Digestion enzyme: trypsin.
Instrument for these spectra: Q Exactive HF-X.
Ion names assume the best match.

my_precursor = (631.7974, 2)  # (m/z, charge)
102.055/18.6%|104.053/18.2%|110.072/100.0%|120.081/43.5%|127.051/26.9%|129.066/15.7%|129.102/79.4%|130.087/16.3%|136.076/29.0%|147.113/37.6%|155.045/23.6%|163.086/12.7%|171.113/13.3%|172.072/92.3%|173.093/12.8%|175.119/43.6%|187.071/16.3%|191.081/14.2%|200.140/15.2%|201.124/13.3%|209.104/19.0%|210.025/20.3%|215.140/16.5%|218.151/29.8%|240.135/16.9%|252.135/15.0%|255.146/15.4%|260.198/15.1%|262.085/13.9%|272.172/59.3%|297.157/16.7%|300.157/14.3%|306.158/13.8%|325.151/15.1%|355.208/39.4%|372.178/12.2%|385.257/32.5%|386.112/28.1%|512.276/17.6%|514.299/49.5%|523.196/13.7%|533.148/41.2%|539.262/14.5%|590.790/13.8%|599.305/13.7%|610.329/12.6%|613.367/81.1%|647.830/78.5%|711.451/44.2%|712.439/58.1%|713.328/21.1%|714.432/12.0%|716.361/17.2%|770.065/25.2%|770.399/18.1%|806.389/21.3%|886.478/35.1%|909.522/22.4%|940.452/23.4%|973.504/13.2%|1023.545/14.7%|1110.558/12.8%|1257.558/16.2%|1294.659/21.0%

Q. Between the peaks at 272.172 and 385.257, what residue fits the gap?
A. Measured gap 113.085 versus residue mass 113.084: a match to leucine or isoleucine (L/I).

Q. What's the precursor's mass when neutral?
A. Neutral mass = 2 × (m/z − 1.00728) = 1261.580 Da.

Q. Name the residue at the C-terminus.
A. That is arginine (R).

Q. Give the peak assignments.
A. 175.119 -> y1 +R, 272.172 -> y2 +P, 385.257 -> y3 +I, 514.299 -> y4 +E, 613.367 -> y5 +V, 712.439 -> y6 +V, 255.146 -> y2-NH3, 909.522 -> y8-CH4SO, 386.112 -> b3-H2O, 533.148 -> b4-H2O, 102.055 -> a1, 262.085 -> a2, 104.053 -> imm. M

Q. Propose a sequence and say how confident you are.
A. EC(cam)NM(ox)VVEIPR
Estimated probability: 99%